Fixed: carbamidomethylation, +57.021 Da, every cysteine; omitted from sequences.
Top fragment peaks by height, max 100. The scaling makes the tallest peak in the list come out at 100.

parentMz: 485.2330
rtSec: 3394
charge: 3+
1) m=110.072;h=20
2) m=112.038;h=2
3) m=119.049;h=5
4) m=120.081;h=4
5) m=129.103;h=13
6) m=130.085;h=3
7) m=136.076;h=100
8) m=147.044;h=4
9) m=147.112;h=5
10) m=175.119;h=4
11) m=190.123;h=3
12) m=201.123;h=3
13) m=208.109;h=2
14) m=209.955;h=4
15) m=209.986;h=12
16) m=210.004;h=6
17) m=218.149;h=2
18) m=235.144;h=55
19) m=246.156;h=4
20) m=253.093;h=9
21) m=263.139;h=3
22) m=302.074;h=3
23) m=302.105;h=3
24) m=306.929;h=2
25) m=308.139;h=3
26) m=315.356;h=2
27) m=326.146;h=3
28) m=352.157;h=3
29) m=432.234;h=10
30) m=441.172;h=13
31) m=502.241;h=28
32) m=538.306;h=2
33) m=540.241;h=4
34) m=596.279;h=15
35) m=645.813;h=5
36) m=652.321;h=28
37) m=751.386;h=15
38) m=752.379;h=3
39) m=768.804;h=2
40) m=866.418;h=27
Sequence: YVSTHDVGYWAR
Certainty: 99%
Mods: none | Formula: C67H92N18O19 | Intensity explained: 79% | Cleavages seen: 9 of 11 | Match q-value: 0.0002
Peak annotations: y1 (175.119) | y2 (246.156) | y3 (432.234) | y5 (652.321) | y6 (751.386) | y7 (866.418) | y8^2 (502.241) | y10^2 (596.279) | y11^2 (645.813) | b2 (263.139) | b6^2 (352.157) | y3-NH3^2 (208.109) | a2 (235.144) | HD internal (253.093) | STH internal (326.146) | STHD internal (441.172) | imm(H) (110.072) | imm(Y) (136.076)

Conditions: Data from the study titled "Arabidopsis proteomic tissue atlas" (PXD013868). Organism(s): Arabidopsis thaliana. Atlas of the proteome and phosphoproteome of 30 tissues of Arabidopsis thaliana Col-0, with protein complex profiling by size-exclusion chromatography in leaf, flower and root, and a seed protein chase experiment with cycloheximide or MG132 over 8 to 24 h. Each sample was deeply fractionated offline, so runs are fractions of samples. Cleavage enzyme: trypsin. Spectra were acquired by HCD fragmentation; the instrument was Q Exactive HF.